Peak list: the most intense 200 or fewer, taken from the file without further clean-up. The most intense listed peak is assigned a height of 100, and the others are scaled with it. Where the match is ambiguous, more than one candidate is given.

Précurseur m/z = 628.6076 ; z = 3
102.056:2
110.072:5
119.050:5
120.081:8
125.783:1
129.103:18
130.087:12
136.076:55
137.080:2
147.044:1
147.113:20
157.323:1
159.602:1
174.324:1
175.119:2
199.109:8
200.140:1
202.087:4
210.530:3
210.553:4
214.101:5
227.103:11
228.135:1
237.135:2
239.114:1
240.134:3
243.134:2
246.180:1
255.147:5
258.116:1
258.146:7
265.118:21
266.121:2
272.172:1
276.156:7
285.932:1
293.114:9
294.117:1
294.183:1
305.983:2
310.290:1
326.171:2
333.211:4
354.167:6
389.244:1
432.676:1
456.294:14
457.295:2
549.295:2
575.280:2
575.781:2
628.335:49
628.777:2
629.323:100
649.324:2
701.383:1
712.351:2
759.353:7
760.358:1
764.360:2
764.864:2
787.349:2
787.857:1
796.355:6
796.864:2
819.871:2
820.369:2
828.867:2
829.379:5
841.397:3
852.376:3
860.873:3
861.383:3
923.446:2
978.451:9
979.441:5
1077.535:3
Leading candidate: YEEM[Oxidation]THVHEYSESVK
Conf.: 0.99
Alternatives: n/a
Molecular formula: C81H118N20O30S | Calculated monoisotopic mass: 1882.8043 Da | Error: -1.8 ppm | Share of listed intensity explained: 39% | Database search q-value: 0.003 | From protein: YmaF family (CD630_36200, Q181M3) | Protein positions: 17-31 | Cleavage: one end was not made by the enzyme | Order not shown by the fragments: E3-H6, S11-E12
Fragment matches:
m/z 102.056: immonium E
m/z 110.072: immonium H
m/z 129.103: y1-H2O
m/z 130.087: y1-NH3
m/z 136.076: immonium Y
m/z 137.080: immonium Y iso1
m/z 147.113: y1
m/z 237.135: internal HV
m/z 239.114: internal TH
m/z 246.180: y2
m/z 265.118: a2
m/z 266.121: a2 iso1
m/z 293.114: b2
m/z 294.117: b2 iso1
m/z 333.211: y3
m/z 549.295: y5
m/z 649.324: y11-H2O++
m/z 712.351: y6
m/z 764.360: y13-CH4SO++
m/z 764.864: y13-CH4SO++ iso1
m/z 787.349: y13-H2O++
m/z 787.857: y13-H2O++ iso1
m/z 796.355: y13++
m/z 841.397: y7
m/z 852.376: y14-NH3++
m/z 860.873: y14++
m/z 978.451: y8
m/z 1077.535: y9

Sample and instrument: Sample: Clostridioides difficile 630. Experimental condition: strain: 630; material: spores; extract: total spore proteins, urea 8 M. The protein sample was treated with trypsin for digestion. Precursors were fragmented using HCD; instrument: Q Exactive HF.